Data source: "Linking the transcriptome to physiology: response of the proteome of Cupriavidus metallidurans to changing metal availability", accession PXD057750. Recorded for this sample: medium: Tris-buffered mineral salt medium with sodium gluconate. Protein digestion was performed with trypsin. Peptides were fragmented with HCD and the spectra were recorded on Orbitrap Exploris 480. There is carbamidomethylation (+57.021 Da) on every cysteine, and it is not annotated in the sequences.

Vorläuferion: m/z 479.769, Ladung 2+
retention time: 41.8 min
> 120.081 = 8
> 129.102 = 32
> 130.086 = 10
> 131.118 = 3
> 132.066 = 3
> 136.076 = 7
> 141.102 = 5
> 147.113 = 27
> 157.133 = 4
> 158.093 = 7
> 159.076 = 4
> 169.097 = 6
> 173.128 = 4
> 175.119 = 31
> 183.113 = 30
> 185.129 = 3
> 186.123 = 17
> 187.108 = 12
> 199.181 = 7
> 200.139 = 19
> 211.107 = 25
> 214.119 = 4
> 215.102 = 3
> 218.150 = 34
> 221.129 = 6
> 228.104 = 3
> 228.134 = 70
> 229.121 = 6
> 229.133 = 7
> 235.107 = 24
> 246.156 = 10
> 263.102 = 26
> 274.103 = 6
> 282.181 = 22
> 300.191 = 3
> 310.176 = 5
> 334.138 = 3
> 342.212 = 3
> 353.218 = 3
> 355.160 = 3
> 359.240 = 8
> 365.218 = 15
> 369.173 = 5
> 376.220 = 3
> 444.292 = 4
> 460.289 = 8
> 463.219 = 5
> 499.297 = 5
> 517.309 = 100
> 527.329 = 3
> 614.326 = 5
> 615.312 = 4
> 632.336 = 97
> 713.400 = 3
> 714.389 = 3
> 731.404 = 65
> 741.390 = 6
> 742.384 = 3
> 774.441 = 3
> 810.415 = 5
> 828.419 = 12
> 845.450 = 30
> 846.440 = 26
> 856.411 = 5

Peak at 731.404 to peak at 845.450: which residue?
A difference of 114.046 is observed; it matches asparagine (N), residue mass 114.043.

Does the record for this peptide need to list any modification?
No, there is none to report.

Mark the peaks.
175.119 = y1 +R, 246.156 = y2 +A, 359.240 = y3 +I, 460.289 = y4 +T, 517.309 = y5 +G, 632.336 = y6 +D, 731.404 = y7 +V, 845.450 = y8 +N, 228.134 = b2 +LN, 158.093 = y1-NH3, 342.212 = y3-NH3, 499.297 = y5-H2O, 614.326 = y6-H2O, 615.312 = y6-NH3, 713.400 = y7-H2O, 828.419 = y8-NH3, 211.107 = b2-NH3, 310.176 = b3-NH3, 200.139 = a2, 157.133 = internal IA-CO, 159.076 = internal GT, 185.129 = internal IA, 186.123 = internal NV-CO, 187.108 = internal VD-CO, 214.119 = internal NV, 215.102 = internal VD, 274.103 = internal DGT

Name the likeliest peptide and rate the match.
LNVDGTIAR (confidence 99%)

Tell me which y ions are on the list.
y1, y2, y3, y4, y5, y6, y7 and y8.

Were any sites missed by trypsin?
No missed cleavages.

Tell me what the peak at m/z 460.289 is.
The peak at m/z 460.289 is the ion y4, which here means the last 4 residues (TIAR), charge 1+.

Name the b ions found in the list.
b2.